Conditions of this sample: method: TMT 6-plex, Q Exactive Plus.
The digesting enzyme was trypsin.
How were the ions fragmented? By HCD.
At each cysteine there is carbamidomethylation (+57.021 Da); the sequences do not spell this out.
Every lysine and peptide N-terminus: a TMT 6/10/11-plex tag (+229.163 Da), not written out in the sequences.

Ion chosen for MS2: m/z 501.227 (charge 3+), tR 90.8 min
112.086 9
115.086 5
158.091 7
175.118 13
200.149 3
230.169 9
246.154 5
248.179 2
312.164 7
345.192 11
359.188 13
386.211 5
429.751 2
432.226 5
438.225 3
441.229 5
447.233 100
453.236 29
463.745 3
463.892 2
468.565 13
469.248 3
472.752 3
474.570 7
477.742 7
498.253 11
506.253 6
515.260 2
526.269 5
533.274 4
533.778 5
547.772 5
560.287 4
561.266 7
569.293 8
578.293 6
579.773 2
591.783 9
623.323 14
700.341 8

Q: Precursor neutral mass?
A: The neutral mass is 1500.659 Da, from (m/z − 1.00728) × 3.

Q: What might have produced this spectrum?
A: DSERPGT[Phospho]GM[Oxidation]AR
Reliability: confident

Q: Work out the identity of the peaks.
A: immonium R-NH3 = 112.086; y1-NH3 = 158.091; y1 = 175.118; tag ion = 230.169; y2 = 246.154; b1 = 345.192; b4^2 = 359.188; y4-CH4SO = 386.211; b2 = 432.226; p-H3PO4^3 = 468.565; b7-H3PO4^2 = 477.742; b8-H3PO4^2 = 506.253; a3 = 533.274; b3 = 561.266; b9-H3PO4^2 = 579.773; b4-NH3 = 700.341

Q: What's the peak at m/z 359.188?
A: Ion b4^2 is the peak at m/z 359.188: the first 4 residues (DSER), charge 2+.